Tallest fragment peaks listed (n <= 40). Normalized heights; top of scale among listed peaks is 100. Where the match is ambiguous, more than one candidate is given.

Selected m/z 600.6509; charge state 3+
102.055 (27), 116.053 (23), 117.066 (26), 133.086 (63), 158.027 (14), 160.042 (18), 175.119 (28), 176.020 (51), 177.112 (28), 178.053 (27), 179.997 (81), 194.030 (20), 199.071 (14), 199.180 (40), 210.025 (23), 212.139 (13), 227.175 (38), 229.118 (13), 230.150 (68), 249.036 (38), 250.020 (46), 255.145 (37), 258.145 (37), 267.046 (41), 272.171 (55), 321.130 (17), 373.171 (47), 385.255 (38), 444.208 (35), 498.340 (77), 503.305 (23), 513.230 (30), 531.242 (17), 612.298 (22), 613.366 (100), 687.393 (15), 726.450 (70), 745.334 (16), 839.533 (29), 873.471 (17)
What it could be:
* [+57.0215]-SLDASVDSELLDILPR - 70%
Observed mass: 1798.931 Da
Ions assigned: 175.119 (y1 +R), 272.171 (y2 +P), 385.255 (y3 +L), 498.340 (y4 +I), 613.366 (y5 +D), 726.450 (y6 +L), 839.533 (y7 +L), 258.145 (b2 +[+57.0215]-SL), 373.171 (b3 +D), 444.208 (b4 +A), 531.242 (b5 +S), 745.334 (b7 +VD), 255.145 (y2-NH3), 513.230 (b5-H2O), 612.298 (b6-H2O), 117.066 (a1), 230.150 (a2), 199.180 (int(LL-CO)), 227.175 (int(LL)), 229.118 (int(LD)), 102.055 (immonium E)

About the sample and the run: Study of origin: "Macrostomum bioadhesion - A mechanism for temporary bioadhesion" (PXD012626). Taxon: Macrostomum lignano. Conditions of this sample: strain: DV1; material: adhesive footprints. The protease used was trypsin. Note that the data were acquired on Q Exactive with HCD fragmentation.